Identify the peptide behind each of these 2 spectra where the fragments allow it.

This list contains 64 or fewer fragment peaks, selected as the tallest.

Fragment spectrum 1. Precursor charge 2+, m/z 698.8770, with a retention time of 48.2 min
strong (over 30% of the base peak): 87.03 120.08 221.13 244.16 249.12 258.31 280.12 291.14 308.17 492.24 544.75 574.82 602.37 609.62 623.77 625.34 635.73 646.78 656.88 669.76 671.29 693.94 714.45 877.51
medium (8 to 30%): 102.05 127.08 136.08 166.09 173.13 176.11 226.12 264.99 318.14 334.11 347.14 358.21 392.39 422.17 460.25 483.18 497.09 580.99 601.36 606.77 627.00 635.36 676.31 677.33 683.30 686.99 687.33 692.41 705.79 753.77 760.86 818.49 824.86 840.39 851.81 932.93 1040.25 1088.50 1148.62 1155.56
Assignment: FTDGVYITQKPK (very strong, 99%)
Species: Haloferax mediterranei
Specificity: one end was not made by the enzyme
Peaks accounted for: imm F (120.08), imm Y (136.08), a2 (221.13), y2 (244.16), b2 (249.12), TQK internal (358.21), y10++ (574.82), y5 (601.36), y11++ (625.34), b6 (683.30), y6 (714.45), y7 (877.51), y10 (1148.62)

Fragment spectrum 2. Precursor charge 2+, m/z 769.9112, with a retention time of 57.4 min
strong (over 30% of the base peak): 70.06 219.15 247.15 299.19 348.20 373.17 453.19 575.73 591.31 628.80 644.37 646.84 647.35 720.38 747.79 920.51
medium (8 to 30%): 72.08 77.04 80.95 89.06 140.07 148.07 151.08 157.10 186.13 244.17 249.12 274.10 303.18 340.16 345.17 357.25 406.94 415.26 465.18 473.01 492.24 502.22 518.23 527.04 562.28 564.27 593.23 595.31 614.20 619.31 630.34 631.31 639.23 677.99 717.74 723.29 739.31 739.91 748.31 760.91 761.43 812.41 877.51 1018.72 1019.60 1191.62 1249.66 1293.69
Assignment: VFTDGVYITQKPK(+43.01) (moderate, 80%) / VFTDGVYITQK(+43.01)PK (very weak, 5%)
Species: Haloferax mediterranei
Peaks accounted for for the leading candidate: imm P (70.06), imm V (72.08), a2 (219.15), b2 (247.15), TDG internal (274.10), b3 (348.20), TDGV internal (373.17), y3 (415.26), b5-H2O (502.22), a6 (591.31), b6 (619.31), y5 (644.37), y11++ (646.84), y11++ isotope (647.35), y12++ (720.38), prec-H2O++ (760.91), y7 (920.51), y8 (1019.60), y10 (1191.62)

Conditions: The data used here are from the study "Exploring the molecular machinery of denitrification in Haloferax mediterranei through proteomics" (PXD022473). Origin (species): Haloferax mediterranei ATCC 33500. Recorded for this sample: strain: R-4 (ATCC 33500); material: membrane fraction (detergent micelles); genotype: wild type; treatment: anaerobic with 50 mM nitrate (denitrifying); time: 6 days anaerobic incubation; medium: 20% salt water with 0.5% yeast extract; extract: Triton X-100 solubilised membrane proteins; method: reversed-phase peptide LC, positive ESI QTOF, Auto MS/MS. The protein sample was treated with trypsin for digestion. Dissociation method: CID.